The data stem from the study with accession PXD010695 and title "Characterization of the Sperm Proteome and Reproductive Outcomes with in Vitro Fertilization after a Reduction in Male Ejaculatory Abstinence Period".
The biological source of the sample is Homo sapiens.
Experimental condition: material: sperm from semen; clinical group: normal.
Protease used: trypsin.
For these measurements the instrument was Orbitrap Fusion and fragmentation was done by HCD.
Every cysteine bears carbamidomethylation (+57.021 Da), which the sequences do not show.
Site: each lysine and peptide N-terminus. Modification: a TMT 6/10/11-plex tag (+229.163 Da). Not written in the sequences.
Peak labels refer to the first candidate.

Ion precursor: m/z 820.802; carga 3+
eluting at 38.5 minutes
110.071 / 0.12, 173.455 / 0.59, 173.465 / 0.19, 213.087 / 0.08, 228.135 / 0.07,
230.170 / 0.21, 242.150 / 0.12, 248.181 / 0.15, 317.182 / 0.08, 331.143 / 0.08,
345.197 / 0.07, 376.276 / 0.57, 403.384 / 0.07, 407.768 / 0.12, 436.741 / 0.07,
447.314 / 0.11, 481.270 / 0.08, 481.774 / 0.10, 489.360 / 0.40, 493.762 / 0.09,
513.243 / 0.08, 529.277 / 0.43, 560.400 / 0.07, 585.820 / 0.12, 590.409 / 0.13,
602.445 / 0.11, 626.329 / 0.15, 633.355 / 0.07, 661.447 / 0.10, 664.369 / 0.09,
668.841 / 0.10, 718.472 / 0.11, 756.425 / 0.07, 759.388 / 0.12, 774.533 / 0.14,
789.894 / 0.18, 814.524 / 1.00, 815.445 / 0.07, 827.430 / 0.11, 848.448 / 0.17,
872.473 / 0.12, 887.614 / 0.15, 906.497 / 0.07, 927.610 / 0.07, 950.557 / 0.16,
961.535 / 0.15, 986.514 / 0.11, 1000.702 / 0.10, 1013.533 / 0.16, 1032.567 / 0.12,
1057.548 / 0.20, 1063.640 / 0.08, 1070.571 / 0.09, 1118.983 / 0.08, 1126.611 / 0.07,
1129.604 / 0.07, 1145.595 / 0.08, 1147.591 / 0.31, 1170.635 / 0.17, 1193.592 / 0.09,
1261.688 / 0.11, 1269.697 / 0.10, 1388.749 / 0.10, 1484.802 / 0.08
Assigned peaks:
230.170: whole tag
376.276: y1
489.360: y2
590.409: y3
718.472: y4
759.388: b5
872.473: b6
950.557: y6
986.514: b7
1057.548: b8
1063.640: y7
1170.635: b9
1269.697: b10
Sequence: GQTNEINALVQLMTQTLK (0.99)
PTMs: only the fixed ones | Molecular formula: C101[13C]8H188N26[15N]2O33S | Calculated mass: 2459.3823 Da | Explained intensity: 26% | From protein: Serine/threonine-protein kinase Nek4 (NEK4, P51957) | Residues: 700-717 | Species: Homo sapiens | Order not shown by the fragments: G1-E5, M13-T14